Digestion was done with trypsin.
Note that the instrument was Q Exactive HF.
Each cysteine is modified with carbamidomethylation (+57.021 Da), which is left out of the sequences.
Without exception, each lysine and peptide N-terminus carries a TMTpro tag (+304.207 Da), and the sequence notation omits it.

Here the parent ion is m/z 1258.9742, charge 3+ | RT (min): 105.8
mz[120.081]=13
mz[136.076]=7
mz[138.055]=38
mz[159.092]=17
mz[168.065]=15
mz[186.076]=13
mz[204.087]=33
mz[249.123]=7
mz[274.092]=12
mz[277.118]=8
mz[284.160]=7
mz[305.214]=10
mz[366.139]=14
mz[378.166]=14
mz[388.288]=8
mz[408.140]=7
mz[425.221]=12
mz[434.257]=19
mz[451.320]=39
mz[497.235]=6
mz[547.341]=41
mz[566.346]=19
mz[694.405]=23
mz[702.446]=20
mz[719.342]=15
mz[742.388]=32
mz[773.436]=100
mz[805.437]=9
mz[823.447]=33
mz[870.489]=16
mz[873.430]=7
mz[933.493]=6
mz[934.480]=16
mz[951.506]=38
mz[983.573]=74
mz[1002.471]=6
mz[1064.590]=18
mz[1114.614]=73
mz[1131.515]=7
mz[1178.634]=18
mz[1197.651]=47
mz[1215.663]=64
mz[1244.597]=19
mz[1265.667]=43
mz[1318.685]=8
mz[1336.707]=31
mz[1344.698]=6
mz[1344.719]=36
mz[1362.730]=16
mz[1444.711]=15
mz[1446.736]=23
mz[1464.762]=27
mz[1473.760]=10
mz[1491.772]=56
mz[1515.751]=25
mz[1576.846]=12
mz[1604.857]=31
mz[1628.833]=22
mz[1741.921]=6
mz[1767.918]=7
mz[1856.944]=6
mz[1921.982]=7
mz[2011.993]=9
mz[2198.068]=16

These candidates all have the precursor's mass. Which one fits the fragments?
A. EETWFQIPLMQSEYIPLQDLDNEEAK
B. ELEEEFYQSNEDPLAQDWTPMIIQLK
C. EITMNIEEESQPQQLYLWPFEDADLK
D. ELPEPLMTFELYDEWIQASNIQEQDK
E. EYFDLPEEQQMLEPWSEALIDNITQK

D. Matches (b and y ions) = 2 for A, 6 for B, 3 for C, 23 for D and 2 for E.

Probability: 99%
Peak assignments:
120.081  imm(F)
136.076  imm(Y)
159.092  imm(W)
249.123  internal TF
277.118  internal FE
305.214  cleaved tag
378.166  internal TFE
408.140  internal YDE
434.257  b_1
451.320  y_1
547.341  b_2
566.346  y_2
694.405  y_3
719.342  internal PLMTFE
773.436  b_4
805.437  y_4-H2O
823.447  y_4
870.489  b_5
933.493  y_5-H2O
934.480  y_5-NH3
951.506  y_5
983.573  b_6
1064.590  y_6
1114.614  b_7
1178.634  y_7
1197.651  b_8-H2O
1215.663  b_8
1265.667  y_8
1318.685  y_9-H2O
1336.707  y_9
1344.719  b_9-H2O
1362.730  b_9
1444.711  y_21-NH3++
1464.762  y_10
1473.760  b_10-H2O
1491.772  b_10
1604.857  b_11
1767.918  b_12
2011.993  b_14
2198.068  b_15